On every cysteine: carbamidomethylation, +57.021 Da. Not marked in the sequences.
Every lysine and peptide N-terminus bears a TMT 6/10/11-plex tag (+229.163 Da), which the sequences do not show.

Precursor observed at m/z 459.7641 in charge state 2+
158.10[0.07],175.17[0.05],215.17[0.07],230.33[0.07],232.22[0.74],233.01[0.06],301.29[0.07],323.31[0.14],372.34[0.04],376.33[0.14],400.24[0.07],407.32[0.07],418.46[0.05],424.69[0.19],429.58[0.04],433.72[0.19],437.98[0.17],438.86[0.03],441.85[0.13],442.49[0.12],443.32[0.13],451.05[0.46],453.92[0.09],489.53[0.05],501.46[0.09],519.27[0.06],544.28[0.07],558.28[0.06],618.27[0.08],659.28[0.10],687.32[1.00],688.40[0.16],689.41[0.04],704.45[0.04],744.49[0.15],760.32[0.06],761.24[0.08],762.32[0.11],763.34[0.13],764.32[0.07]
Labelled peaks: 687.32 b5 | 232.22 y2 | 451.05 precursor-H2O²⁺ | 688.40 b5 M+1 | 744.49 b6 | 501.46 b3 | 618.27 y6 | 158.10 y1-NH3 | 301.29 b1 | 215.17 y2-NH3 | 558.28 b4 | 519.27 y5 | 175.17 y1 | 372.34 a2
Top hit: AVTGEGR, 98%
Chemical formula: C35[13C]4H68N11[15N]O13
Calculated mass: 917.5133 Da
Backbone bonds with an ion: 6 of 6
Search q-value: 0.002
Neutral mass: 917.514 Da

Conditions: Derived from Mus musculus. Proteins were cut into peptides with trypsin. Acquired with CID fragmentation. Fragments were measured at unit resolution, so match them within 0.5 m/z.